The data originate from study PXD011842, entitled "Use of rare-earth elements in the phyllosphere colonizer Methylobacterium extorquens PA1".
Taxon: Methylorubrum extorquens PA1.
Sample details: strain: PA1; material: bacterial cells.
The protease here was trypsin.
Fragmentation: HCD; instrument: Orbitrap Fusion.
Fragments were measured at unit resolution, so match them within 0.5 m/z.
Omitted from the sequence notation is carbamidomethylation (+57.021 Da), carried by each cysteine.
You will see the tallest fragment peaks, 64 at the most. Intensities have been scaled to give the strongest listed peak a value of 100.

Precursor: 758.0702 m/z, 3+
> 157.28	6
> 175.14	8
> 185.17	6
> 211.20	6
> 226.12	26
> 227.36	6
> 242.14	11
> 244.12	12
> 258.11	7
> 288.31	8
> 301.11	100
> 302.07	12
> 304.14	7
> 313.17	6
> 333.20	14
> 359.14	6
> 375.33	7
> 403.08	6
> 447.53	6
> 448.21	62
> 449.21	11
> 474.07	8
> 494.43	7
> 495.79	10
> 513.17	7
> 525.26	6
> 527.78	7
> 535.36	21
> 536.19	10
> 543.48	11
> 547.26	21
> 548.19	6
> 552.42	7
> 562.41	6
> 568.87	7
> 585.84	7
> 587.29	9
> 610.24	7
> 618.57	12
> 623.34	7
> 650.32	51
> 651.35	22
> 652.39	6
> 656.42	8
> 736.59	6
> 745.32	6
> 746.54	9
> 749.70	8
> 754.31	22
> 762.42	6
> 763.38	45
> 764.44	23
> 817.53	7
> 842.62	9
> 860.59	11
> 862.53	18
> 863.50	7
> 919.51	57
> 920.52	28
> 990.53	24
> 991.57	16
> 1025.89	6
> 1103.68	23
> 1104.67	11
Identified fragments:
175.14	y1
226.12	b2-H2O
244.12	b2
301.11	b3
333.20	y3
448.21	y4 or b4
495.79	y10^2
535.36	y5
536.19	y5+i
543.48	y11-H2O^2
547.26	b5
548.19	b5+i
552.42	y11^2
618.57	b6
650.32	y6
651.35	y6+i
745.32	y7-H2O
746.54	b15-H2O^2 or y7-NH3
763.38	y7
764.44	y7+i
860.59	b8 or b17-H2O^2
862.53	y8
919.51	y9
920.52	y9+i
990.53	y10
991.57	y10+i
1103.68	y11
1104.67	y11+i
First choice: [Carbamyl]-TVGFVANQPLVLAGVLDSDASR
Confidence: 0.90
Modified residues: carbamylation on the N-terminus; Precursor error: +1.3 ppm; Bond coverage: 13 of 21; Residues whose order the peaks leave open: T1-V2, F4-V5, N7-V11, S18-D19, A20-S21